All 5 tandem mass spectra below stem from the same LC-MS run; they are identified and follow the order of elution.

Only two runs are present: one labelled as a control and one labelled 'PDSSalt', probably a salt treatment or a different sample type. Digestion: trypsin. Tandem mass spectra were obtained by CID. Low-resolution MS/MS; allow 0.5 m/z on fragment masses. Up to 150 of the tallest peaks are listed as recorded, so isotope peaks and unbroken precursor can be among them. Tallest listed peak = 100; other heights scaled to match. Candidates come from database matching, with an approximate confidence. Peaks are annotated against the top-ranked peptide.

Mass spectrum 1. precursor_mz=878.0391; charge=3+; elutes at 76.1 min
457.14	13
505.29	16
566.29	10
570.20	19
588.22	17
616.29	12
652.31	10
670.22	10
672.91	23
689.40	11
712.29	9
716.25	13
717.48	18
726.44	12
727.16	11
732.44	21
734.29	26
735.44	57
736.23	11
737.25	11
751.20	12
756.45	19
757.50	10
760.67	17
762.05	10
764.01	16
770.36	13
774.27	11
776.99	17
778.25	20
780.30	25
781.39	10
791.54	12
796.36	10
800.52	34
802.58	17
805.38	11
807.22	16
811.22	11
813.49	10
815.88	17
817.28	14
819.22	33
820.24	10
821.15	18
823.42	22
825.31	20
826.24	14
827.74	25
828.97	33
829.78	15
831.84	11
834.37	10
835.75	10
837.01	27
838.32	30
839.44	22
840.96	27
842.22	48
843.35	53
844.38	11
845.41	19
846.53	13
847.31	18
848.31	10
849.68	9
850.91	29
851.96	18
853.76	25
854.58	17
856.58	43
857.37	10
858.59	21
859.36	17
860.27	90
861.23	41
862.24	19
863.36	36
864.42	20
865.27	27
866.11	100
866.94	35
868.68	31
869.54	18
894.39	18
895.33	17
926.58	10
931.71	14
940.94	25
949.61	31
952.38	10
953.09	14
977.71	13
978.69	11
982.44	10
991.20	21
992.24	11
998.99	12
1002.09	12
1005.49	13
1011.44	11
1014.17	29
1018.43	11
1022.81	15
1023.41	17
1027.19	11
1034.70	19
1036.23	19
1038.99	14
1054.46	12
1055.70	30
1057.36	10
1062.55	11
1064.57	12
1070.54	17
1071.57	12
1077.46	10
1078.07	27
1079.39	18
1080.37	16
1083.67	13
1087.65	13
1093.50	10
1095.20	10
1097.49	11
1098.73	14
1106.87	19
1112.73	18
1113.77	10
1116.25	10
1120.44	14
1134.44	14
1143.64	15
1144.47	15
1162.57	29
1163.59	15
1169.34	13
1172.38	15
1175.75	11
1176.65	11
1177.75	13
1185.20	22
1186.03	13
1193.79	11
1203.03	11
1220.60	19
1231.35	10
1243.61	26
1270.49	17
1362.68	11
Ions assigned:
ion	m/z
y5	505.29
y8	734.29
y9	894.39
y10	1054.46
y11	1169.34
y12	1270.49
y15++	800.52
y16++	856.58
y18++	949.61
b6	588.22
b7	735.44
b8	863.36
b11	1162.57
b13	1362.68
b20++	1064.57
y22++ or b22++	1143.64
b8 iso1	864.42
b11 iso1	1163.59
Plausible peptides: {"EC[Carbamidomethyl]GGALFQGLESLTDC[Carbamidomethyl]C[Carbamidomethyl]GGDGTTAR": "99%"}
Elemental formula: C104H166N32O42S3
Calculated monoisotopic mass: 2631.1000 Da
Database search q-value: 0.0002

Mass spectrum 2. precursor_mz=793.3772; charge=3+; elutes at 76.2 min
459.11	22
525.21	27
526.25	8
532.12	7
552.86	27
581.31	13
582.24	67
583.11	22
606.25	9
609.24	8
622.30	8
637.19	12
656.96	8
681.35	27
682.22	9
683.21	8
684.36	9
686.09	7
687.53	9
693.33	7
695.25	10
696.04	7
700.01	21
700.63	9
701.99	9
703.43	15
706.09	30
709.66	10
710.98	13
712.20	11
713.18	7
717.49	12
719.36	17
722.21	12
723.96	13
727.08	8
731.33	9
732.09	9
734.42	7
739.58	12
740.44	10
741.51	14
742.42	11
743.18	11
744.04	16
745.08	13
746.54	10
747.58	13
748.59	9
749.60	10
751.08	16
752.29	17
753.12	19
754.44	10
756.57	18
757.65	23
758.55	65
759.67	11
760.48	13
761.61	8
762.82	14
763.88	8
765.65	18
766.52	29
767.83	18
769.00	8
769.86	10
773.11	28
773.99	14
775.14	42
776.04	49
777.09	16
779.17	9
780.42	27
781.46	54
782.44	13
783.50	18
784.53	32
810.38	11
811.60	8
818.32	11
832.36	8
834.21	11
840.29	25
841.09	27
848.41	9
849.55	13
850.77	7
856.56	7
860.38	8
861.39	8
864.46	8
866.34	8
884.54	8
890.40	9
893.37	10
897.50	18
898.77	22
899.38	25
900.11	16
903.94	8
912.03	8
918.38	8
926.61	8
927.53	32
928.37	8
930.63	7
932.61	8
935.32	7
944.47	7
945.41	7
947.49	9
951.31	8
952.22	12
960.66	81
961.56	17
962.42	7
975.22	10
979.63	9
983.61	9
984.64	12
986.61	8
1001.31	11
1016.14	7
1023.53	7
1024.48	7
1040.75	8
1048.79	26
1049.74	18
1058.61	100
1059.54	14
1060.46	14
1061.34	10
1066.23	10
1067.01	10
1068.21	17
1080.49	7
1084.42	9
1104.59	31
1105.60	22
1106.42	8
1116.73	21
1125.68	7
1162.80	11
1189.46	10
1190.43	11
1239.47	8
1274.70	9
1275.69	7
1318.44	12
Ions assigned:
ion	m/z
y5	525.21
y6	582.24
y7	681.35
y8	810.38
y9	897.50
y14++	723.96
y17++	912.03
y18++	960.66
y20++	1058.61
b4	459.11
b6	719.36
b7	818.32
b8	932.61
b12	1318.44
b13++	741.51
b14++	784.53
b15++	849.55
b17++	927.53
b19++	984.64
b20++	1066.23
b21++	1116.73
b14-H2O++	776.04
y11 or b11	1189.46
y5 iso1	526.25
y6 iso1	583.11
y7 iso1	682.22
Plausible peptides: {"DFPVPYVNSAVEYSEVGGGYTK": "99%"}
Elemental formula: C109H156N24O36
Calculated monoisotopic mass: 2377.1114 Da
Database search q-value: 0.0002

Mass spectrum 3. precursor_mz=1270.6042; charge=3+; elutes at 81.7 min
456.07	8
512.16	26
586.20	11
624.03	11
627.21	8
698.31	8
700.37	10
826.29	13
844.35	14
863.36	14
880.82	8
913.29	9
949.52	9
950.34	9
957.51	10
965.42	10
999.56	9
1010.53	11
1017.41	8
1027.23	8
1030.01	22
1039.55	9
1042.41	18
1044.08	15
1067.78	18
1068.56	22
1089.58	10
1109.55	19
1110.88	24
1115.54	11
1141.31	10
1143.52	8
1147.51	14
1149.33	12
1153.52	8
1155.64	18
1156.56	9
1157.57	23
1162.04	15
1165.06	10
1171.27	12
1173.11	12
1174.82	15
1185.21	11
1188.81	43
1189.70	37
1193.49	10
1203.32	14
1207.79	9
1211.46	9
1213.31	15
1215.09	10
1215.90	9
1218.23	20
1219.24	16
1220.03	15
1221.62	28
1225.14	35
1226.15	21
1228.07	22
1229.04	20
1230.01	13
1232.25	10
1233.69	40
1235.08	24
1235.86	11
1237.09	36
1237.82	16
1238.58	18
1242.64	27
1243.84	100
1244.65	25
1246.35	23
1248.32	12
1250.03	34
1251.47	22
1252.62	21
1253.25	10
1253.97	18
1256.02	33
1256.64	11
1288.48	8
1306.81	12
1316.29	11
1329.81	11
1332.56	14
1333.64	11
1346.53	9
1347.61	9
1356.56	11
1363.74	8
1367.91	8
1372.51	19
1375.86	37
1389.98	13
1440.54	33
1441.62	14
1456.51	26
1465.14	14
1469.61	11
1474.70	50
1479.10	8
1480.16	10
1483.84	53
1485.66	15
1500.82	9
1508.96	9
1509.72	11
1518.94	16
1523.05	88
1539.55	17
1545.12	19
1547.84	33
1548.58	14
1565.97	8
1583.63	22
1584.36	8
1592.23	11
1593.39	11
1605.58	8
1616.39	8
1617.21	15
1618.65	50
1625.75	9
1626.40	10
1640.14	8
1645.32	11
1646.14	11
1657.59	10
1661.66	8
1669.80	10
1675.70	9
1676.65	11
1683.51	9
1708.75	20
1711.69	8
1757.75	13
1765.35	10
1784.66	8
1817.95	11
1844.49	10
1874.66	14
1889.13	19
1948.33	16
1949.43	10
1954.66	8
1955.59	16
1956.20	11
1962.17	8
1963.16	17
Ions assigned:
ion	m/z
y9	863.36
y10	1010.53
y13	1237.82
y27++	1375.86
y28++	1440.54
y29++	1483.84
y31++	1547.84
y33++	1618.65
b10	844.35
b13	1147.51
b31++	1509.72
b7-H2O	627.21
b8-H2O	698.31
b12-H2O	1042.41
Plausible peptides: {"SADATQAAGASESNTVQFTLEHDLGAGLGFAPAGSFSAR": "98%"}
Elemental formula: C163H249N47O59
Calculated monoisotopic mass: 3808.7929 Da
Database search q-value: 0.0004

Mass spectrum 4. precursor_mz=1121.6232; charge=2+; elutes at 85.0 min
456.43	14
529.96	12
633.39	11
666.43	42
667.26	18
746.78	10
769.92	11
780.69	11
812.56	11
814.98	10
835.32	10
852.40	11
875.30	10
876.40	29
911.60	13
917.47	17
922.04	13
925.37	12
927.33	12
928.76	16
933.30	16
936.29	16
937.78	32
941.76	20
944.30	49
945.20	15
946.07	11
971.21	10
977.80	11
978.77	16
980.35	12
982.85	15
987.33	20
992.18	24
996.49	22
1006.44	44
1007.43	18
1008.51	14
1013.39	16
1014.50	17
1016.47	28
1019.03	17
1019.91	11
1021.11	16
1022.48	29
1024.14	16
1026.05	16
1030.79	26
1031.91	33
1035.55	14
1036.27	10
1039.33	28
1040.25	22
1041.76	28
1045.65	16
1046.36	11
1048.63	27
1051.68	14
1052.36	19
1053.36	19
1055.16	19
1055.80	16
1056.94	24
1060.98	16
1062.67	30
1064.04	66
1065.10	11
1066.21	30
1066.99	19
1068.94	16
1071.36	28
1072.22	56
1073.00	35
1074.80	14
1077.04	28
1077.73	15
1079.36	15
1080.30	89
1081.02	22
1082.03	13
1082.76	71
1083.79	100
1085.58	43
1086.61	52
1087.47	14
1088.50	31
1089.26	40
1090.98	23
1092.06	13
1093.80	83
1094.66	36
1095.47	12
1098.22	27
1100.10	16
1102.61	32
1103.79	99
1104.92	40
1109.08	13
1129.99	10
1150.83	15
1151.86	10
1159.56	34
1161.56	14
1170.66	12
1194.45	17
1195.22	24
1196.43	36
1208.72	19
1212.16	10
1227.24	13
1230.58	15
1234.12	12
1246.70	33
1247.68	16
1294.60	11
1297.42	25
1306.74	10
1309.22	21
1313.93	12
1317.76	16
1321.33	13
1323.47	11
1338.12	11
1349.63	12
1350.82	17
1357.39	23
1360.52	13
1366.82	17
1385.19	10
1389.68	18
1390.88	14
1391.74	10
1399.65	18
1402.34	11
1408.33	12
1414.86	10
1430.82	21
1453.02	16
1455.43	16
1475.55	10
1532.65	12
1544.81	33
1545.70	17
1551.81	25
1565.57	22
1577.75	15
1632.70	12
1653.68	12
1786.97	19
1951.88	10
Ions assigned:
ion	m/z
y6	666.43
y8	876.40
y10	1102.61
y11	1159.56
y12	1246.70
y13	1317.76
y14	1430.82
y15	1544.81
b9	925.37
b10	996.49
b18	1786.97
b14-NH3	1349.63
y6 iso1	667.26
y12 iso1	1247.68
y15 iso1	1545.70
Plausible peptides: {"AVDAIDLNLASGPEPLPLPALR": "90%"}
Elemental formula: C101H168N26O31
Calculated monoisotopic mass: 2241.2369 Da
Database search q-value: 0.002

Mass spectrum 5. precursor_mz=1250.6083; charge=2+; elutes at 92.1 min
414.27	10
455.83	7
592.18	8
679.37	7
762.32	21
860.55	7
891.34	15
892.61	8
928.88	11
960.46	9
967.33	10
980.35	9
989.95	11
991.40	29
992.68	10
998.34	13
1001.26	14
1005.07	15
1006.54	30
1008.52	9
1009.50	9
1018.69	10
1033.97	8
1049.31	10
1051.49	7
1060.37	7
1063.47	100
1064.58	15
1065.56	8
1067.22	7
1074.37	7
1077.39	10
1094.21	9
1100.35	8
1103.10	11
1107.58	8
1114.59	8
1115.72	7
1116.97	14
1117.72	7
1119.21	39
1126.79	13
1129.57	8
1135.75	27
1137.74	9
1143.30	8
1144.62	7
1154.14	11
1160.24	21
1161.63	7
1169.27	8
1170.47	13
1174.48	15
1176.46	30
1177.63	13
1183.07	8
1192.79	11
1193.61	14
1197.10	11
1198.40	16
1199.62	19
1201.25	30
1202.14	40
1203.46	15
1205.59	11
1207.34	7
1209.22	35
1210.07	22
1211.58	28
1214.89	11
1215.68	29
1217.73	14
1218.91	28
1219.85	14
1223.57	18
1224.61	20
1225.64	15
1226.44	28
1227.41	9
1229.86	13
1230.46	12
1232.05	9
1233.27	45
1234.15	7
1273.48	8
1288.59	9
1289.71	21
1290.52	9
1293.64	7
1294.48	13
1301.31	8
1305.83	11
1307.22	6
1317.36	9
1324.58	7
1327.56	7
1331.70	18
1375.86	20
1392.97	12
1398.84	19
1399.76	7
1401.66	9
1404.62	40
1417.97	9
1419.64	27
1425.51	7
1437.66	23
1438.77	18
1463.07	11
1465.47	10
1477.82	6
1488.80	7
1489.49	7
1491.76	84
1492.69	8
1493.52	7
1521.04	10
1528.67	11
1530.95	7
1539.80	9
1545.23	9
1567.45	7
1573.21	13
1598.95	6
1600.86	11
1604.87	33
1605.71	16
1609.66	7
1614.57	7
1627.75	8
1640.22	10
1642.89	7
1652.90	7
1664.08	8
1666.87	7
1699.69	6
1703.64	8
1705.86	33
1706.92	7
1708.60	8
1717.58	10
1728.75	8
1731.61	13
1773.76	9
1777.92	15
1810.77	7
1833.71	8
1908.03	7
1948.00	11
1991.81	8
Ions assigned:
ion	m/z
y8	762.32
y9	891.34
y10	1006.54
y11	1063.47
y12	1176.46
y13	1289.71
y14	1404.62
y15	1491.76
y16	1604.87
y17	1705.86
b9	1009.50
b11	1211.58
b12	1324.58
b13	1437.66
b15	1609.66
b9-H2O	991.40
b11-H2O	1193.61
b13-H2O	1419.64
y11 iso1	1064.58
y12 iso1	1177.63
y13 iso1	1290.52
b13 iso1	1438.77
y15 iso1	1492.69
y16 iso1	1605.71
y17 iso1	1706.92
Plausible peptides: {"FSSC[Carbamidomethyl]LEATLSDLLGDEASSSLVAK": "90%"}
Elemental formula: C106H174N26O41S
Calculated monoisotopic mass: 2499.2051 Da
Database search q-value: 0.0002